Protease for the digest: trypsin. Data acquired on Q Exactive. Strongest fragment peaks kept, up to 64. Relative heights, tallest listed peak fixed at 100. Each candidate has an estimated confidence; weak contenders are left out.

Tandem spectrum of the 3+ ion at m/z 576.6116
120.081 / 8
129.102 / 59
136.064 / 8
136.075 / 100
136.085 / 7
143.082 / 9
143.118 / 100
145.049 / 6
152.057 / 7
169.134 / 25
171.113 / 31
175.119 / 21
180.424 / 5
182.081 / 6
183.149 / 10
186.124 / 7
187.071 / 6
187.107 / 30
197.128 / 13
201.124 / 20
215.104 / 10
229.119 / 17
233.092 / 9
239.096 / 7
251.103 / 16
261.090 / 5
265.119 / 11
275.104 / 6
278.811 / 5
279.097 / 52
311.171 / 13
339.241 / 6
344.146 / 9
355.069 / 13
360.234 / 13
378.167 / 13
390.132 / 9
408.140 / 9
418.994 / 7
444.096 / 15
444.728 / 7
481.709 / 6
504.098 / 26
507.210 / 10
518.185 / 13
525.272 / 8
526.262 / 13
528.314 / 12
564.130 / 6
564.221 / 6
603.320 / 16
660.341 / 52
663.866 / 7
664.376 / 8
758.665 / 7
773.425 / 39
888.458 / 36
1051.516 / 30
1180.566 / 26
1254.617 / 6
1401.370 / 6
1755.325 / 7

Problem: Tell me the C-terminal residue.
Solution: Residue: arginine (R).

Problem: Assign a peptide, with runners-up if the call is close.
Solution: {"AVYDVEYDLGGGEGKR": "99%"}

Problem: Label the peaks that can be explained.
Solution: 175.119: y1 +R; 360.234: y3 +GK; 603.320: y6 +GGE; 660.341: y7 +G; 773.425: y8 +L; 888.458: y9 +D; 444.728: y9(2+); 1051.516: y10 +Y; 526.262: y10(2+); 1180.566: y11 +E; 171.113: b2 +AV; 143.118: a2; 186.124: internal GK; 187.071: internal GE; 187.107: internal DV-CO; 201.124: internal VE-CO; 215.104: internal DV; 229.119: internal VE; 251.103: internal YD-CO; 279.097: internal YD; 344.146: internal DVE; 378.167: internal VYD; 390.132: internal EYD-H2O; 408.140: internal EYD; 507.210: internal YDVE; 136.075: imm(Y)

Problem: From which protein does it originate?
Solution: Cofilin (AFUA_5G10570, Q4WV27, Aspergillus fumigatus), residues 77 to 92.